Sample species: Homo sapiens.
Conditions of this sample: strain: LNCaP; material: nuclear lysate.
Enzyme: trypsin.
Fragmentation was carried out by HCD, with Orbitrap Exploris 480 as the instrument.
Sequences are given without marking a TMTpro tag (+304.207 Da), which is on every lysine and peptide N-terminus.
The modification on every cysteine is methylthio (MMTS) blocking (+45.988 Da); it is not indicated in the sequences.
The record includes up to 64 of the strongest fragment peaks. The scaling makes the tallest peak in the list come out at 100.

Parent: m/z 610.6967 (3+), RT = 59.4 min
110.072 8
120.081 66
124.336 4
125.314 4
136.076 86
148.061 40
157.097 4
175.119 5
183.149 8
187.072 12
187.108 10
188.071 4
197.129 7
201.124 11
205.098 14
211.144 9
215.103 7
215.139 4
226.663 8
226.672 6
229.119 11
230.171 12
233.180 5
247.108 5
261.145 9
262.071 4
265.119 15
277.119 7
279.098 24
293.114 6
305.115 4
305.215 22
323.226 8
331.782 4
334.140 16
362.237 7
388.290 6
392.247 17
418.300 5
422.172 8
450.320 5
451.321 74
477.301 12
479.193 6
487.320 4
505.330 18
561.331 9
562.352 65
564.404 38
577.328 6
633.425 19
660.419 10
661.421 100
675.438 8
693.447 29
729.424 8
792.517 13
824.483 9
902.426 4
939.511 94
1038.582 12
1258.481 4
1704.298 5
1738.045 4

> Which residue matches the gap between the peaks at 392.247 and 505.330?
Delta = 113.083; match: leucine or isoleucine (L/I) (residue mass 113.084).

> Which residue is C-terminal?
It is lysine (K).

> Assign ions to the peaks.
y1	451.321
y2	564.404
y3	693.447
y4	792.517
b1	392.247
b2	505.330
b3	562.352
b4	661.421
b5	824.483
b6	939.511
b7	1038.582
y3-H2O	675.438
b2-H2O	487.320
a4	633.425
internal-GV	157.097
internal-DV-CO	187.108
internal-VE-CO	201.124
internal-DV	215.103
internal-VE	229.119
internal-YD	279.098
Imm-Y	136.076
intact tag	305.215

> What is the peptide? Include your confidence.
SIGVYDVVELK
Estimated probability: 0.99

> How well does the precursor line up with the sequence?
We calculate m/z 610.7005, so the error is -6.2 ppm.

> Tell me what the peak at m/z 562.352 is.
m/z 562.352 is assigned as b3, that is, the first 3 residues (SIG), charge 1+.

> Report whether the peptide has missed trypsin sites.
The peptide contains none.